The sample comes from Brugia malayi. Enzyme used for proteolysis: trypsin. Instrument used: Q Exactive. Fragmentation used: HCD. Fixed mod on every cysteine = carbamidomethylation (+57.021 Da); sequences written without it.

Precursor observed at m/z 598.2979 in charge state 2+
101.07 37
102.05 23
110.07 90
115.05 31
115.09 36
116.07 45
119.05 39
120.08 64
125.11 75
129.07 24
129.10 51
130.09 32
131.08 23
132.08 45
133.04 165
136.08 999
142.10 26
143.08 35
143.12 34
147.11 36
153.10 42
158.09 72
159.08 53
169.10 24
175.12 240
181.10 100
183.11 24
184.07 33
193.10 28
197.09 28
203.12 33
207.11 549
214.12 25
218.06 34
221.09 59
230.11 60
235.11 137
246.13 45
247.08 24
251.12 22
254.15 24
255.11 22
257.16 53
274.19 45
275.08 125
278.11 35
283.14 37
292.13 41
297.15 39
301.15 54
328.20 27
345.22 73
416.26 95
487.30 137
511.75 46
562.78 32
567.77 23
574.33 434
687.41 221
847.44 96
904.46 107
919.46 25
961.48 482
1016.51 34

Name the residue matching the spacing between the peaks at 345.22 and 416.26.
The match is alanine (A): gap 71.04, residue mass 71.04.

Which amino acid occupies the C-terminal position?
R, that is, arginine.

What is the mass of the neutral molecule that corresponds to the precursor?
The expression (m/z − 1.00728) × 2 evaluates to 1194.581 Da.

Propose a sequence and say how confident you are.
{"AYGGCLSAAAVR": "secure"}

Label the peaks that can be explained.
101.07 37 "?"
102.05 23 "?"
110.07 90 "?"
115.05 31 "int GG"
115.09 36 "int AA-CO"
116.07 45 "?"
119.05 39 "?"
120.08 64 "?"
125.11 75 "?"
129.07 24 "?"
129.10 51 "?"
130.09 32 "?"
131.08 23 "int SA-CO"
132.08 45 "?"
133.04 165 "C(cam) immonium"
136.08 999 "Y immonium"
142.10 26 "?"
143.08 35 "int AA"
143.12 34 "?"
147.11 36 "?"
153.10 42 "?"
158.09 72 "y1-NH3"
159.08 53 "int SA"
169.10 24 "?"
175.12 240 "y1"
181.10 100 "?"
183.11 24 "?"
184.07 33 "?"
193.10 28 "int YG-CO"
197.09 28 "?"
203.12 33 "?"
207.11 549 "a2"
214.12 25 "int AAA"
218.06 34 "int GC"
221.09 59 "int YG"
230.11 60 "int SAA"
235.11 137 "b2"
246.13 45 "?"
247.08 24 "?"
251.12 22 "?"
254.15 24 "?"
255.11 22 "?"
257.16 53 "y2-NH3"
274.19 45 "y2"
275.08 125 "int GGC"
278.11 35 "int YGG"
283.14 37 "?"
292.13 41 "b3"
297.15 39 "?"
301.15 54 "int SAAA"
328.20 27 "y3-NH3"
345.22 73 "y3"
416.26 95 "y4"
487.30 137 "y5"
511.75 46 "?"
562.78 32 "y11(2+)"
567.77 23 "?"
574.33 434 "y6"
687.41 221 "y7"
847.44 96 "y8"
904.46 107 "y9"
919.46 25 "?"
961.48 482 "y10"
1016.51 34 "?"

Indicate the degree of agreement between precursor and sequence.
Computed m/z 598.2980, giving -0.2 ppm error.

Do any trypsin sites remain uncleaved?
There are none.

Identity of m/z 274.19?
m/z 274.19, ion y2, the last 2 residues (VR), charge 1+.